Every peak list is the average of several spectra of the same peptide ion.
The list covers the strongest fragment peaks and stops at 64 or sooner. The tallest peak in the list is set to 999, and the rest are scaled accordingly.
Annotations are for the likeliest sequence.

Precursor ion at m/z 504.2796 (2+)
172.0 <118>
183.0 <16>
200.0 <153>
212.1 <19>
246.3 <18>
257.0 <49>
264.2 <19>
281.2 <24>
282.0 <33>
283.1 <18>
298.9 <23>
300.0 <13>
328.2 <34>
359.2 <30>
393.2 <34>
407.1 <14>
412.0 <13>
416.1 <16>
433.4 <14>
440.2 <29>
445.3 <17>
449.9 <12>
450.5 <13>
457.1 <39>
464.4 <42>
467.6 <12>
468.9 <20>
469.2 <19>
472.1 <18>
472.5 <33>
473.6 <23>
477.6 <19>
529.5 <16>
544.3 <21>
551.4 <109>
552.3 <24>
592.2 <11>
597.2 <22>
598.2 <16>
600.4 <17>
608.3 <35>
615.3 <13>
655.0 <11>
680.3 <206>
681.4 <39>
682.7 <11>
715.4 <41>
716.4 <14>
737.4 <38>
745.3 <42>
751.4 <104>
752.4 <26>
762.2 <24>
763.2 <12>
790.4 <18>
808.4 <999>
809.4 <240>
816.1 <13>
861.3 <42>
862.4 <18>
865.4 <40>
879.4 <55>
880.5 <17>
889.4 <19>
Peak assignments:
464.4 y4
551.4 y5
680.3 y6
808.4 y7
200.0 b2
328.2 b3
457.1 b4
544.3 b5
861.3 b8
440.2 b4-NH3
172.0 a2
552.3 y5 13C
681.4 y6 13C
809.4 y7 13C
862.4 b8 13C
Sequence: AKQESFIGK
Est. probability: 99%
Mods: none | Molecular formula: C45H74N12O14 | Calculated monoisotopic mass: 1006.5447 Da | Explained intensity: 65%

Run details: Biological source: Schizosaccharomyces pombe. Fragmentation used: CID. MS2 resolution: low (0.5 m/z tolerance).